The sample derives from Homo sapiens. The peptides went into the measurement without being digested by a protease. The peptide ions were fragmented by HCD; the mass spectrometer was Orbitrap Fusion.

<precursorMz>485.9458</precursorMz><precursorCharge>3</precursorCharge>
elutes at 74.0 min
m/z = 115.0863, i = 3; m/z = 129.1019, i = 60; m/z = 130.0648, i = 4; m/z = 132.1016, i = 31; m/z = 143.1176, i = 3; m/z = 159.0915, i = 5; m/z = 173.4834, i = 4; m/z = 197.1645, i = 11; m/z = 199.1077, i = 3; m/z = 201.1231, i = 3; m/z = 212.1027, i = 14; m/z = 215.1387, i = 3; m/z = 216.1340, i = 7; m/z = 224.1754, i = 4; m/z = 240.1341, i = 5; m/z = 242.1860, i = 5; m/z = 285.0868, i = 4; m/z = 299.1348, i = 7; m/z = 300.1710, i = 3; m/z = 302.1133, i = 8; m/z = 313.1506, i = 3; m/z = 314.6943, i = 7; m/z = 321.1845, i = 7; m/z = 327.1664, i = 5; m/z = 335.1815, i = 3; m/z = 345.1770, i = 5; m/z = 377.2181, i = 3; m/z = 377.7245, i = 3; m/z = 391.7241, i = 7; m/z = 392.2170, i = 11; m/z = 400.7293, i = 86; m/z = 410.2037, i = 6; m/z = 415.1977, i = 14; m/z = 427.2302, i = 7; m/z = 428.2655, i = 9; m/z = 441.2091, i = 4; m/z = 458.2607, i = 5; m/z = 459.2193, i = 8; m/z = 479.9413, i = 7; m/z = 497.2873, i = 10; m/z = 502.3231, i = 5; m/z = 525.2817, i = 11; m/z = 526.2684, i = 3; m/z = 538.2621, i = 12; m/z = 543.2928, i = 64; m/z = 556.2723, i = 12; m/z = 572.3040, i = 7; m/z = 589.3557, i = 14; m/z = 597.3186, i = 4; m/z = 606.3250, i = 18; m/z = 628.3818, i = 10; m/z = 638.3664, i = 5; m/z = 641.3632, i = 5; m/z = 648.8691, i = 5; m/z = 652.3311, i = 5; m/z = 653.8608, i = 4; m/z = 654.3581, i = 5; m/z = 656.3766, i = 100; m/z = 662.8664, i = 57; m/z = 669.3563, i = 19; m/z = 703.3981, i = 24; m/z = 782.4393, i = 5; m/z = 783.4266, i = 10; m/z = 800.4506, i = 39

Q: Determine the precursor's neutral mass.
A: Neutral mass = 3 × (m/z − 1.00728) = 1454.816 Da.

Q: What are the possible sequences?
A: KLWDIPNSKEIL (0.99)

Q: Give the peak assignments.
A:
y1	132.10
imm(W)	159.09
int. PN	212.10
int. SK	216.13
b2-H2O	224.18
b2	242.19
int. PNS	299.13
int. LW	300.17
int. WD	302.11
int. SKE-H2O	327.17
int. SKE	345.18
b6(2+)	377.22
y7-H2O(2+)	391.72
y7-NH3(2+)	392.22
y7(2+)	400.73
int. LWD	415.20
int. PNSK	427.23
b3	428.27
int. SKEI	458.26
int. NSKE	459.22
precursor-H2O(3+)	479.94
y4	502.32
b4-H2O	525.28
b4-NH3	526.27
b4	543.29
int. PNSKE	556.27
y5	589.36
b10-H2O(2+)	597.32
b10(2+)	606.33
a5	628.38
b5-H2O	638.37
b11-H2O(2+)	653.86
b11-NH3(2+)	654.36
b5	656.38
b11(2+)	662.87
int. PNSKEI	669.36
y6	703.40
y7-H2O	782.44
y7-NH3	783.43
y7	800.45